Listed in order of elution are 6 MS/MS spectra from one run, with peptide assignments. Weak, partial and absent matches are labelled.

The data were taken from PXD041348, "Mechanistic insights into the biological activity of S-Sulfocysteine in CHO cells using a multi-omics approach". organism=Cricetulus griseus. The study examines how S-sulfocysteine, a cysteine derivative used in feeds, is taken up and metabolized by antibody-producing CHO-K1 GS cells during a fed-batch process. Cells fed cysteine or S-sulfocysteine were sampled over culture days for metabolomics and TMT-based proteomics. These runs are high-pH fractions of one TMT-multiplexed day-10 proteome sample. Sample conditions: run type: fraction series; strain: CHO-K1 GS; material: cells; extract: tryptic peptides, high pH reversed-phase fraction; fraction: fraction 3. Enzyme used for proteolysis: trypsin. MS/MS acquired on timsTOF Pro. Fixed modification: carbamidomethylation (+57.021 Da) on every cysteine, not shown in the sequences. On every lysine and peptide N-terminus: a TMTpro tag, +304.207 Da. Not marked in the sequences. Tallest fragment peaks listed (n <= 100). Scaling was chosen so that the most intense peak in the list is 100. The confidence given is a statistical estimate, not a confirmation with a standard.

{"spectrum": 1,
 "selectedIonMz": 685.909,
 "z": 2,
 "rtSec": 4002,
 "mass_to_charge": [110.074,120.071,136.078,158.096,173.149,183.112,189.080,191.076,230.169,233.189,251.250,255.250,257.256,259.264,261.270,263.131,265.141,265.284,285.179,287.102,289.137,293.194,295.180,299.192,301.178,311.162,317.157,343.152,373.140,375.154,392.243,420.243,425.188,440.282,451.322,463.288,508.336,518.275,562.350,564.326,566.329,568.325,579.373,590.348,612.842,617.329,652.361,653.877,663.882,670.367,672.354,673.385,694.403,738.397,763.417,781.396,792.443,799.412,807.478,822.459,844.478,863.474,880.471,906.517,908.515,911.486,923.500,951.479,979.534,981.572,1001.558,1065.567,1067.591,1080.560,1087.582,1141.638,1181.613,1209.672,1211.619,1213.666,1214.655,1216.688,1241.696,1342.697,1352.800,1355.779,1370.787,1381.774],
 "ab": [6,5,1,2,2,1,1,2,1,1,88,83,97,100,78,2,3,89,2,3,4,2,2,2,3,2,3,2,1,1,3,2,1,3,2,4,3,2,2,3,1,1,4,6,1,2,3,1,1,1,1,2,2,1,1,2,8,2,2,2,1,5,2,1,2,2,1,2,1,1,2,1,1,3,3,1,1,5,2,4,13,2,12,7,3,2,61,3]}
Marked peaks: 792.443 is b5, 863.474 is b6, 579.373 is y3, 463.288 is b2, 392.243 is b1, 508.336 is y2, 564.326 is b3, 908.515 is y6, 562.350 is y3-17, 807.478 is y5, 694.403 is y4, 451.322 is y1
Call: SATLDAGK, fairly confident, 85%
Calculated mass: 1369.8062 Da
Bonds covered: 7 of 7
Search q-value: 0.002
Neutral mass: 1369.803 Da

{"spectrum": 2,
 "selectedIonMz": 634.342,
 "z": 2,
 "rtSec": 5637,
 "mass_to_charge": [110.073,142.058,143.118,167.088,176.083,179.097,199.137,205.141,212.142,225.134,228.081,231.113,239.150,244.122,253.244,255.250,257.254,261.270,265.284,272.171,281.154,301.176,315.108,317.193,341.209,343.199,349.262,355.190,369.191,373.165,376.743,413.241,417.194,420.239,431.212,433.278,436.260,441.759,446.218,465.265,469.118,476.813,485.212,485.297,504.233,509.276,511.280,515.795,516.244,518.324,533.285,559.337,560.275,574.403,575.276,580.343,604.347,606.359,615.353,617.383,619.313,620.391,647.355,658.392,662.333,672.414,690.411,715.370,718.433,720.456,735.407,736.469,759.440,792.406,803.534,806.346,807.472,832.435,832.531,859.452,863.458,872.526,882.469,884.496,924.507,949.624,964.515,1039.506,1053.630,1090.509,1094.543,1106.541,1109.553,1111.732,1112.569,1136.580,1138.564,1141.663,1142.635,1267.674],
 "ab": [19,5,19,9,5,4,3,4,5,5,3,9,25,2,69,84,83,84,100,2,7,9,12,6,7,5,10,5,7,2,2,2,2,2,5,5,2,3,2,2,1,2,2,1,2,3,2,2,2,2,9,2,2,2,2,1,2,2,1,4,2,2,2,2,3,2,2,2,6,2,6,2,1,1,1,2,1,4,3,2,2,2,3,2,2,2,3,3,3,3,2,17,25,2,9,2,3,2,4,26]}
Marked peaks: 533.285 is y4, 369.191 is y3-17, 735.407 is b4, 832.435 is y7, 662.333 is y5, 882.469 is b5, 272.171 is y2, 606.359 is b3, 436.260 is b1
Call: MGIEFNPR, tentative, 40%
Neutral mass: 1266.669 Da

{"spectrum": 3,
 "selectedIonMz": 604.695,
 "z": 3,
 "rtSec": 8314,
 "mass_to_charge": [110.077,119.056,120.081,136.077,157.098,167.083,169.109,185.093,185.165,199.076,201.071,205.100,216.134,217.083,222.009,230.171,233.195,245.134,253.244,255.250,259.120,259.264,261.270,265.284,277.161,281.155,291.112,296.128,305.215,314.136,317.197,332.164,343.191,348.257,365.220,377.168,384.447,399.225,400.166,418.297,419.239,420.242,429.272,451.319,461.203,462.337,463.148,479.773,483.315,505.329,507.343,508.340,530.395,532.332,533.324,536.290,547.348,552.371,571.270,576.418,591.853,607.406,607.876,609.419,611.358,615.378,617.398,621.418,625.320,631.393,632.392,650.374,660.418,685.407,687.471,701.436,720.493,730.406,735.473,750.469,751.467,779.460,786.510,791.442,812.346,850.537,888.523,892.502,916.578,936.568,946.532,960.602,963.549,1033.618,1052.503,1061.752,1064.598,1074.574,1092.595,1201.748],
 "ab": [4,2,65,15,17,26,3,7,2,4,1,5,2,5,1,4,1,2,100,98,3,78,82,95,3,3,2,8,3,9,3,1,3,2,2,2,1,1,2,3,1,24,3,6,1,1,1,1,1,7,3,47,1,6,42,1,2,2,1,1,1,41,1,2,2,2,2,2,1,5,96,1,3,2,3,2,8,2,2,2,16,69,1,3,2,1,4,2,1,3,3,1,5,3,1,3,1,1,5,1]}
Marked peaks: 632.392 is b3, 779.460 is b4, 120.081 is immonium F, 508.340 is y2, 533.324 is b2, 607.406 is y3, 420.242 is b1, 751.467 is a4, 314.136 is internal-PSE, 720.493 is y4, 505.329 is a2, 451.319 is y1, 963.549 is b6, 1092.595 is b7, 1033.618 is y7, 936.568 is y6, 305.215 is intact tag, 399.225 is internal-EIVG, 1074.574 is b7-18, 461.203 is internal-FPSE, 1064.598 is a7
Call: DLVFPSEIVGK, confident, 99%
Calculated mass: 1811.0690 Da
Bonds covered: 10 of 10
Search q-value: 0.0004
Neutral mass: 1811.063 Da

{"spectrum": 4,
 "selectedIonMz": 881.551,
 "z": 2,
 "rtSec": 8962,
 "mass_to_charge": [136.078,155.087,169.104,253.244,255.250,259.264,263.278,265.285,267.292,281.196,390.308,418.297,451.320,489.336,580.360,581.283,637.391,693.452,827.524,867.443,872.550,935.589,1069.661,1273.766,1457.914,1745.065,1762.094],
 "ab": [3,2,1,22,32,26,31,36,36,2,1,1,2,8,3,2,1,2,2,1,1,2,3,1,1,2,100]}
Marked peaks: 1762.094 is prec, 489.336 is b2, 1069.661 is b7, 580.360 is y2, 935.589 is y5, 451.320 is y1, 827.524 is b5, 693.452 is y3, 1273.766 is y8, 872.550 is prec-18^2, 418.297 is b1, 637.391 is y8^2, 390.308 is a1
Call: LAPLQELIEK, fairly confident, 90%
Calculated mass: 1761.0897 Da
Bonds covered: 6 of 9
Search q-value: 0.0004
Neutral mass: 1761.087 Da

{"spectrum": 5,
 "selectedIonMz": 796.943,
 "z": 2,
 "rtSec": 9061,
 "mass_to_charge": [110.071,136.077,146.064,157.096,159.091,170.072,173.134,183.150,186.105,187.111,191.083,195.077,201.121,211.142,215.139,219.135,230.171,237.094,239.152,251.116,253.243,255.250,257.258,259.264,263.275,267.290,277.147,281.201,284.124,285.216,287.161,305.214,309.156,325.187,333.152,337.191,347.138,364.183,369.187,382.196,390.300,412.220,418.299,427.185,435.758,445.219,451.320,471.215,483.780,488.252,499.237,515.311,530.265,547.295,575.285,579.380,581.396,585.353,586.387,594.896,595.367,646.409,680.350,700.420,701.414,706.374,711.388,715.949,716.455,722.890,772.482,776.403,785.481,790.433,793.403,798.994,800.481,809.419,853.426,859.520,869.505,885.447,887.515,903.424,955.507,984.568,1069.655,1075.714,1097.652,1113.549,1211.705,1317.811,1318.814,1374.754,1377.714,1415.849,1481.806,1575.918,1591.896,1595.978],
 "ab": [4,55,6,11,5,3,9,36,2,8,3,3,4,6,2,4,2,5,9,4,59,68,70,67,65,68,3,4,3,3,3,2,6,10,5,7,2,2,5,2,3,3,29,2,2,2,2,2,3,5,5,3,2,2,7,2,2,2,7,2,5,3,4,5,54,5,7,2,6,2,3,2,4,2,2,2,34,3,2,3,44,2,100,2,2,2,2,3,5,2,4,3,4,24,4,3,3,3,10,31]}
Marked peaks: 887.515 is b6, 136.077 is immonium Y, 701.414 is b4, 869.505 is b6-18, 800.481 is b5, 418.299 is b1, 1374.754 is b10, 325.187 is internal-PIN, 586.387 is b3, 575.285 is internal-PINYS, 1097.652 is b8, 488.252 is internal-PINY, 706.374 is y6, 219.135 is y2, 1211.705 is b9, 201.121 is y2-18, 772.482 is a5, 859.520 is a6, 284.124 is internal-PAD, 390.300 is a1, 412.220 is internal-SPIN, 1069.655 is a8, 305.214 is intact tag, 984.568 is b7, 793.403 is y7, 364.183 is y3-18, 382.196 is y3
Call: LPADVSPINYSL, confident, 99%
Calculated mass: 1591.8782 Da
Bonds covered: 9 of 11
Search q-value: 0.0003
Neutral mass: 1591.871 Da

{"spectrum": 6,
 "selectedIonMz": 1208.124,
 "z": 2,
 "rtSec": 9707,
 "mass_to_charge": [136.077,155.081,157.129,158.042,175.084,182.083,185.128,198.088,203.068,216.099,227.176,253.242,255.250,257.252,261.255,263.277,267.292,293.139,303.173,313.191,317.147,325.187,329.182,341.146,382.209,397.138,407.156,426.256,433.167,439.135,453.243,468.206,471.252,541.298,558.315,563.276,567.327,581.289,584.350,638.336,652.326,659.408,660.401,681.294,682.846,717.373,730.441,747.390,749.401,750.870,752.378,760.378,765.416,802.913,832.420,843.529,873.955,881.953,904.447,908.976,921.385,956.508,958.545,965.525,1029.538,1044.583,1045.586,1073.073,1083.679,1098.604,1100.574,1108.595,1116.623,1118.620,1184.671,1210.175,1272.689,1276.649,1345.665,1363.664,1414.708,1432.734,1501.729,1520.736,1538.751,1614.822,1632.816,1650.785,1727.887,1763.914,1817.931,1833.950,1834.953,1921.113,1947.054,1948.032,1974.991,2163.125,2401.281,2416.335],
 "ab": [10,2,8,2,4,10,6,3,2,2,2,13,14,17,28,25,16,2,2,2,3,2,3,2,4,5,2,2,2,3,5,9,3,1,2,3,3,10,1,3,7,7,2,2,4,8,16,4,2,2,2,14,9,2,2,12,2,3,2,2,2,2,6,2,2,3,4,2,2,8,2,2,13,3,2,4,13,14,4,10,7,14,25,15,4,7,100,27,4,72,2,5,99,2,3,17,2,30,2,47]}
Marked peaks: 1632.816 is b14-18, 1834.953 is b16, 1763.914 is b15, 2163.125 is b19, 1948.032 is b17, 730.441 is b5, 1432.734 is b12-18, 1276.649 is b10, 1116.623 is b9, 843.529 is b6, 182.083 is y1, 581.289 is y5, 1363.664 is b11, 136.077 is immonium Y, 765.416 is y7, 468.206 is y4, 1098.604 is b9-18, 652.326 is y6, 659.408 is b4, 958.545 is b7, 185.128 is internal-IA, 1345.665 is b11-18, 1045.586 is b8, 747.390 is y7-18, 198.088 is internal-QS-18, 329.182 is internal-LQS, 563.276 is y5-18, 216.099 is internal-QS, 203.068 is internal-DS, 965.525 is y9, 227.176 is internal-LL
Call: GPSIALDSACSSSLLALQSAY, confident, 99%
Calculated mass: 2414.2324 Da
Bonds covered: 15 of 20
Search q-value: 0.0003
Neutral mass: 2414.233 Da